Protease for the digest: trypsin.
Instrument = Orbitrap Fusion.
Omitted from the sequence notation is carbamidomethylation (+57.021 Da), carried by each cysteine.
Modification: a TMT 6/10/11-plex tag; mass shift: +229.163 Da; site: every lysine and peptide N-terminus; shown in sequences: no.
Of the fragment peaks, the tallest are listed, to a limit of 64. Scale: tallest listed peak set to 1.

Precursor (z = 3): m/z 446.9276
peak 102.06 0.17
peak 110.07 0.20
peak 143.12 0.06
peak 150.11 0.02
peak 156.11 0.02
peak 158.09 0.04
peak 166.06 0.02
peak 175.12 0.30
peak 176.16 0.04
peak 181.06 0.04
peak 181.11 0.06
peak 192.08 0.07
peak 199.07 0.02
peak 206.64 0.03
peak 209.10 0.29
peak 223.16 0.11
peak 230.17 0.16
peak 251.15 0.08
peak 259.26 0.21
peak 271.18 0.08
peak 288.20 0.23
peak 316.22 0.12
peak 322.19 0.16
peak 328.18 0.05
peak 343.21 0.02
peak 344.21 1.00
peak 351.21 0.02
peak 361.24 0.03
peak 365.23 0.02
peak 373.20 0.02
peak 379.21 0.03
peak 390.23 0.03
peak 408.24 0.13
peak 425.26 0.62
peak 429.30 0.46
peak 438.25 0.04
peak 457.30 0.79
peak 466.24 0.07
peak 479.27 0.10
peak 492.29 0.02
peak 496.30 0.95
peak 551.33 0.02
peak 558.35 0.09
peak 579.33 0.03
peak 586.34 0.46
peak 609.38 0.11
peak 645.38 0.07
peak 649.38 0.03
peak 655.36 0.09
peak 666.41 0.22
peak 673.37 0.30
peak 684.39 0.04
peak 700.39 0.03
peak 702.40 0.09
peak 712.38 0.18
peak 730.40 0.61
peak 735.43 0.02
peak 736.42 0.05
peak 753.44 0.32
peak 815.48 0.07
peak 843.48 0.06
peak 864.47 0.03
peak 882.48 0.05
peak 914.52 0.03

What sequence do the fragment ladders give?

The precursor at m/z 446.9276 with charge 3+ has a neutral mass of 1337.761 Da.

y-ion series, C-terminus onward, starting at 19.018 (water plus a proton):
y1 175.12: +156.10 = R
y2 288.20: +113.08 = L/I
y3 425.26: +137.06 = H
y4 496.30: +71.04 = A
y5 609.38: +113.08 = L/I
y6 666.41: +57.03 = G
y7 753.44: +87.03 = S
y8 882.48: +129.04 = E
Subtract the last y ion from the whole peptide (MH+): 456.29 = a gap, perhaps A + R, or L/I + N, or Q + V, after taking off the terminal +229.16

Start at 1.007 (a proton) and follow the b series from the N-terminus:
b1 344.21: +343.20 = N with the terminal +229.16
b2 457.30: +113.09 = L/I
b3 586.34: +129.04 = E
b4 673.37: +87.03 = S
b5 730.40: +57.03 = G
b6 843.48: +113.08 = L/I
b7 914.52: +71.04 = A
The gap from the last b ion to the whole peptide (MH+, less water) is 406.24, which corresponds to an unassigned stretch

The peptide NIESGIAHIR is the match, with a theoretical mass of 1337.762 Da. The mass differences alone cannot distinguish L from I.

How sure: 99%
Peak identities: y1+ 175.12, y2+ 288.20, y3+ 425.26, y4+ 496.30, y5+ 609.38, y6+ 666.41, y7+ 753.44, y8+ 882.48, b1+ 344.21, b2+ 457.30, b3+ 586.34, b4+ 673.37, b5+ 730.40, b6+ 843.48, b7+ 914.52, y1-NH3+ 158.09, y2-NH3+ 271.18, y3-NH3+ 408.24, y4-NH3+ 479.27, y6-NH3+ 649.38, y7-H2O+ 735.43, y7-NH3+ 736.42, y8-H2O+ 864.47, b4-H2O+ 655.36, b5-H2O+ 712.38, a1+ 316.22, a2+ 429.30, a3+ 558.35, a4+ 645.38, a5+ 702.40, a6+ 815.48, int AH-CO 181.11, int AH 209.10, int HI-CO 223.16, int HI 251.15, int IAH 322.19, int GIAH 379.21, E immonium 102.06, H immonium 110.07, whole tag 230.17